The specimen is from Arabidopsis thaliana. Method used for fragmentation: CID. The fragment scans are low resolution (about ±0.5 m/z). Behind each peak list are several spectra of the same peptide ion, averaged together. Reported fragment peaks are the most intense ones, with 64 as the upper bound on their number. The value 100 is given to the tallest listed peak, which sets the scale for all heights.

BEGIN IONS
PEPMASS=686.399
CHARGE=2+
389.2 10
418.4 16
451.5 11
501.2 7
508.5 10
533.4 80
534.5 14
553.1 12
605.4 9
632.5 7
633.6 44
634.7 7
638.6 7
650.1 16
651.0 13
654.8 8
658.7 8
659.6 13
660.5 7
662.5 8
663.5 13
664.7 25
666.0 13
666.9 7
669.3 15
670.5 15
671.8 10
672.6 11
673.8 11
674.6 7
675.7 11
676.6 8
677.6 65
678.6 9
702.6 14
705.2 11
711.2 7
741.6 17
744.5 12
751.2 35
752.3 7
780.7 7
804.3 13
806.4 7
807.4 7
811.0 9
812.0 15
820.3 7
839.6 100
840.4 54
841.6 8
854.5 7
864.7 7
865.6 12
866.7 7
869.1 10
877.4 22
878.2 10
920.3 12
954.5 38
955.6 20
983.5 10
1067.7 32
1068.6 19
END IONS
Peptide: (+304.21)-IDHALETIR, probability 99%
Mods: an iTRAQ 8-plex tag on the N-terminus
Elemental formula: C53[13C]7H102N17[15N]O18
Bonds covered: 6 of 8
Order not shown by the fragments: T7-R9
Annotation: y3 at 389.2, y6 at 702.6, y7 at 839.6, y8 at 954.5, b1 at 418.4, b2 at 533.4, b3 at 670.5, b4 at 741.6, b5 at 854.5, b6 at 983.5, p-H2O^2 at 677.6, b2 M+1 at 534.5, y7 M+1 at 840.4, y8 M+1 at 955.6